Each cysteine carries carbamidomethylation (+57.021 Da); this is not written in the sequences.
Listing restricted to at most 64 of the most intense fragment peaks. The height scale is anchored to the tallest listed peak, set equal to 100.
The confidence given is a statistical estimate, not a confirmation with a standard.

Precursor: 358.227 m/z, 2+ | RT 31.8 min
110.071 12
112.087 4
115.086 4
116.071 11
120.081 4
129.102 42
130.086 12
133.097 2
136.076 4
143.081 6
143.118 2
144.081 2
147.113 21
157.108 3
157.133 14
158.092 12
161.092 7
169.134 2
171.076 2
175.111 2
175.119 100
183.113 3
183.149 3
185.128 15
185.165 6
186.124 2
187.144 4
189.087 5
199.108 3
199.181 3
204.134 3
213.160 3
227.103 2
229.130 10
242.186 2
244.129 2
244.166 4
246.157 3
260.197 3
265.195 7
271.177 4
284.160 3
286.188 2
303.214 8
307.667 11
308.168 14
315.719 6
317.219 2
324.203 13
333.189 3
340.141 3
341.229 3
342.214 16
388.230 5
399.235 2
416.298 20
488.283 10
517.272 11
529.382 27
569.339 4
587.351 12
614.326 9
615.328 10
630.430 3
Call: KVGNAVK
Confidence: highly likely
Modified residues: none
Formula: C31H58N10O9
Theoretical neutral mass: 714.4388 Da
Share of listed intensity explained: 19%
Bonds covered: 4 of 6
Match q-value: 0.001
Protein's organism: Dehalobacter restrictus
Observed mass: 714.439 Da
Order taken from the database: G3-N4, A5-V6
Peak annotations: {"y1-H2O": 129.10, "y1": 147.11, "y6": 587.35, "y1-NH3": 130.09, "y5": 488.28, "b6": 569.34, "b4": 399.24, "y3": 317.22}

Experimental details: The peptides result from digestion with trypsin. Precursors were fragmented using HCD; instrument: Orbitrap Exploris 480.